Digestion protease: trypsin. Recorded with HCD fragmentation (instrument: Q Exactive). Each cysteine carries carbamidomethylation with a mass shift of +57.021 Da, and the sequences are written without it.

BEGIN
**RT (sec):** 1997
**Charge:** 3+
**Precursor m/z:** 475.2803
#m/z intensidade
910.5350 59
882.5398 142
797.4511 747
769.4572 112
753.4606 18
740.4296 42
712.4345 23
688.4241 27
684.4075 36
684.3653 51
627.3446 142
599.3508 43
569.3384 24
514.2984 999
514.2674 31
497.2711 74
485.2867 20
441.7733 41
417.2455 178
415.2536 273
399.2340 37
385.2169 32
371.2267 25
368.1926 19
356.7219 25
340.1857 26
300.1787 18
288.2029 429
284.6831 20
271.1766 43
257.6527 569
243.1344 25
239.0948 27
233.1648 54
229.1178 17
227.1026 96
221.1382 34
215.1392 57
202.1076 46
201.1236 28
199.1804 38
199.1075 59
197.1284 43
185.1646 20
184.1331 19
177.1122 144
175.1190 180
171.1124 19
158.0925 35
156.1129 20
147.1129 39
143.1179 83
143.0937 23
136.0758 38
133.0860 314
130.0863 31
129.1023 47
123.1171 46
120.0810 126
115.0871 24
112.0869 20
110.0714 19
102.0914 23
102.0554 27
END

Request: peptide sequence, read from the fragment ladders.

The precursor, m/z 475.2803 with charge state 3+, has neutral mass 1422.819 Da.

The y-ion series, read from the C-terminus, with a start of 19.018 (water plus a proton):
y1 175.1190: +156.1012 = R
y2 288.2029: +113.0839 = L/I
y3 417.2455: +129.0426 = E
y4 514.2984: +97.0529 = P
y6 684.4075: +170.1091 = tentatively A + V, or G + L/I, order unknown
Gap from the last y ion to MH+: 739.42 = a stretch of undetermined residues

b-ion series, N-terminus onward, starting at 1.007 (a proton):
b2 229.1178: +228.1105 = tentatively D + L/I, or E + V, or M + P, order unknown
b3 385.2169: +156.0991 = R
b5 627.3446: +242.1277 = tentatively E + L/I, or K + N, order unknown
b6 740.4296: +113.0850 = L/I
b7 797.4511: +57.0215 = G
b8 910.5350: +113.0839 = L/I

Reading, N- to C-terminus: (228.1105 Da)R(242.1277 Da)LGLPELR (unresolved stretches are given as masses). Mass does not tell L from I, so L stands for either.

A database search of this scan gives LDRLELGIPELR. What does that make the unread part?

The gap of 228.1105 is LD, calculated 228.111.
The gap of 242.1277 is LE, calculated 242.127.
Whole peptide: calculated 1422.819 Da, measured 1422.819.

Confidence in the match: 0.99
Peak annotations: [(102.0554, "imm E"), (112.0869, "imm R-NH3"), (143.1179, "internal LG-CO"), (158.0925, "y1-NH3"), (171.1124, "internal LG"), (175.1190, "y1"), (199.1075, "internal PE-CO"), (201.1236, "a2"), (215.1392, "internal LE-CO"), (227.1026, "internal PE"), (229.1178, "b2"), (243.1344, "internal LE"), (257.6527, "y4(2+)"), (271.1766, "y2-NH3"), (288.2029, "y2"), (340.1857, "internal IPE"), (368.1926, "b3-NH3"), (385.2169, "b3"), (399.2340, "y3-H2O"), (417.2455, "y3"), (497.2711, "y4-NH3"), (514.2984, "y4"), (599.3508, "a5"), (627.3446, "b5"), (684.4075, "y6"), (712.4345, "a6"), (740.4296, "b6"), (769.4572, "a7"), (797.4511, "b7"), (882.5398, "a8"), (910.5350, "b8")]